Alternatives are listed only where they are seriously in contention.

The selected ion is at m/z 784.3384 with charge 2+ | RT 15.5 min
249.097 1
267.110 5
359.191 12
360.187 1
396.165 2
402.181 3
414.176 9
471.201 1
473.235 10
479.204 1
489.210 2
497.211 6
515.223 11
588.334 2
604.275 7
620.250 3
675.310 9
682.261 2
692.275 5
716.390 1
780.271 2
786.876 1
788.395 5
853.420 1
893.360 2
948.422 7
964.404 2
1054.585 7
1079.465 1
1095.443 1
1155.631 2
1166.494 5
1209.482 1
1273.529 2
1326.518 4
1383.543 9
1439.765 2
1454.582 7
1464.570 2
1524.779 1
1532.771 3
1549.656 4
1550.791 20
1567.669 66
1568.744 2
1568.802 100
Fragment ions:
359.19,y3
473.24,y4
604.28,y5
675.31,y6
788.40,y7
948.42,y8
1079.47,y9
1166.49,y10
1326.52,y11
1383.54,y12
692.28,y12++
1454.58,y13
402.18,b4
489.21,b5
620.25,b6
780.27,b7
893.36,b8
964.40,b9
1095.44,b10
1209.48,b11
471.20,b5-H2O
1567.67,precursor
Proposed sequence: LAGC[+57.0215]SMC[+57.0215]LAMNPDK (high, 99%)
Modifications: carbamidomethylation on C4 and carbamidomethylation on C7
Chemical formula: C62H106N18O21S4
Error: -2.6 ppm
Bond coverage: 11 of 13
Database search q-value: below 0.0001
Source protein: 3-isopropylmalate dehydratase large subunit (leuC, B2UPW8)
Location: 404-417
Species: Akkermansia muciniphila
Precursor neutral mass: 1566.662 Da
Residues whose order the peaks leave open: P12-K14
Likely also present: EHFTPGAIQLNDVK (2+), giving b2 267.11, b3 414.18, b4 515.22, y5 588.33, y6 716.39, b8 853.42, y10 1054.59, y11 1155.63, y13 1439.77

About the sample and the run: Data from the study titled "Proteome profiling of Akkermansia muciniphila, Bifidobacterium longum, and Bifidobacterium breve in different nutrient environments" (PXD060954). The biological source of the sample is Akkermansia muciniphila ATCC BAA-835. Digestion protease: trypsin. Measured on timsTOF Pro.